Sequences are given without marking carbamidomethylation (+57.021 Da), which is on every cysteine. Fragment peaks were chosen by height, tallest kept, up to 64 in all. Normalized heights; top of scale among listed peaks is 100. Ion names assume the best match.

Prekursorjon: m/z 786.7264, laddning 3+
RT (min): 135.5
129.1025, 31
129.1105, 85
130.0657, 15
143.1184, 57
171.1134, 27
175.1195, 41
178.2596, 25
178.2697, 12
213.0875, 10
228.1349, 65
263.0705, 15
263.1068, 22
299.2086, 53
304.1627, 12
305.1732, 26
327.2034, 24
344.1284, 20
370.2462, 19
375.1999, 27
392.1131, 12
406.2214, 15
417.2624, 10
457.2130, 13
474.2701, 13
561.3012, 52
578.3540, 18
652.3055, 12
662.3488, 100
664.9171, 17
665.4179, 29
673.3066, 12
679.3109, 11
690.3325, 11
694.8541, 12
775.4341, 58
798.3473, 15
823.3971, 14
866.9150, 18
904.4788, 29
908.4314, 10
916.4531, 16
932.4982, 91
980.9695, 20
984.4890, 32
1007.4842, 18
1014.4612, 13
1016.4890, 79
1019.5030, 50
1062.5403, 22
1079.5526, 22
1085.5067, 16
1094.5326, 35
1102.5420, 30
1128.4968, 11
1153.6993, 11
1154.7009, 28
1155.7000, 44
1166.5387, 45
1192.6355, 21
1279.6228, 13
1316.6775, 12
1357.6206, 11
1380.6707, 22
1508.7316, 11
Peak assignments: y1 +R at 175.1195; y2 +E at 304.1627; y3 +A at 375.1999; y4 +V at 474.2701; y5 +S at 561.3012; y6 +T at 662.3488; y7 +L at 775.4341; y8 +E at 904.4788; y9 +D at 1019.5030; y10 +M[Oxidation] at 1166.5387; y11 +I at 1279.6228; y12 +T at 1380.6707; y13 +Q at 1508.7316; y14++ +H at 823.3971; y15++ +S at 866.9150; y16++ +V at 916.4531; y17++ +E at 980.9695; y18++ +A at 1016.4890; y20++ +GV at 1094.5326; b2 +GL at 171.1134; b3 +G at 228.1349; b4 +V at 327.2034; b11 at 1079.5526; b12 +I at 1192.6355; y10-CH4SO at 1102.5420; y12-CH4SO at 1316.6775; y18-CH4SO++ at 984.4890; y18-H2O++ at 1007.4842; y20-CH4SO++ at 1062.5403; a2 at 143.1184; a4 at 299.2086; int M[Oxidation]D at 263.0705; int M[Oxidation]DE at 392.1131
Best match: GLGVAEVSHQTIM[Oxidation]DELTSVAER
Certainty: 0.99
Elemental formula: C98H164N28O37S
Calculated monoisotopic mass: 2357.1533 Da
Explained intensity: 61%
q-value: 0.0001
Source protein: Adenylosuccinate synthetase (purA, Q2K4X9)
Location: 177-198
Taxon: Rhizobium etli
Measured neutral mass: 2357.157 Da
Residues the ladder does not order: G1-L2

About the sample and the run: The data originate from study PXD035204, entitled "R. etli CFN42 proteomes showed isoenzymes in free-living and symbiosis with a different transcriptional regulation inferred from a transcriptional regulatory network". The sample was taken from Rhizobium etli CFN 42. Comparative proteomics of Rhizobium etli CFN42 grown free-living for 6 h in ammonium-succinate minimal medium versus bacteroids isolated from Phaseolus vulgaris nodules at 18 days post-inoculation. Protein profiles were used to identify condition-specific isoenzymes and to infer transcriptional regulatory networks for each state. Recorded for this sample: strain: CFN42; material: free-living cells; setting: free-living culture; time: 6 h growth; medium: minimal medium with ammonium chloride and succinate. The protease here was trypsin. Which instrument and fragmentation? LTQ and HCD.